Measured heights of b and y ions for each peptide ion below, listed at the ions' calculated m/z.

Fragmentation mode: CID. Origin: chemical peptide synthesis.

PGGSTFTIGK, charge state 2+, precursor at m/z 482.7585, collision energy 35
* 147.113 -> 3 y1
* 155.081 -> 10 b2
* 204.134 -> 24 y2
* 212.103 -> 9 b3
* 299.135 -> 11 b4
* 317.218 -> 13 y3
* 400.183 -> 8 b5
* 418.266 -> 18 y4
* 434.232 -> 9 y9²⁺
* 547.251 -> 7 b6
* 565.334 -> 32 y5
* 648.299 -> 7 b7
* 666.382 -> 21 y6
* 753.414 -> 12 y7
* 761.383 -> 10 b8
* 810.436 -> 53 y8
* 818.404 -> 5 b9
* 867.457 -> 100 y9

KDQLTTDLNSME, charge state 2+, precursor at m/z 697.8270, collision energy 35
* 244.129 -> 4 b2
* 279.101 -> 16 y2
* 366.133 -> 8 y3
* 372.188 -> 2 b3
* 458.243 -> 3 b8²⁺
* 480.176 -> 13 y4
* 485.272 -> 25 b4
* 515.264 -> 3 b9²⁺
* 558.780 -> 23 b10²⁺
* 586.320 -> 61 b5
* 593.260 -> 15 y5
* 624.300 -> 100 b11²⁺
* 687.367 -> 18 b6
* 708.287 -> 4 y6
* 802.394 -> 20 b7
* 809.335 -> 27 y7
* 910.382 -> 27 y8
* 915.478 -> 41 b8
* 1023.466 -> 7 y9
* 1029.521 -> 36 b9
* 1116.553 -> 41 b10
* 1151.525 -> 7 y10
* 1247.594 -> 16 b11
* 1266.552 -> 2 y11

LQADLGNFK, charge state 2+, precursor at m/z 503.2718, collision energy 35
* 242.150 -> 35 b2
* 294.181 -> 2 y2
* 313.187 -> 7 b3
* 382.701 -> 1 y7²⁺
* 408.224 -> 2 y3
* 428.214 -> 6 b4
* 446.730 -> 10 y8²⁺
* 465.246 -> 11 y4
* 541.298 -> 3 b5
* 578.330 -> 9 y5
* 598.320 -> 1 b6
* 693.357 -> 15 y6
* 712.362 -> 1 b7
* 764.394 -> 100 y7
* 859.431 -> 1 b8
* 892.452 -> 2 y8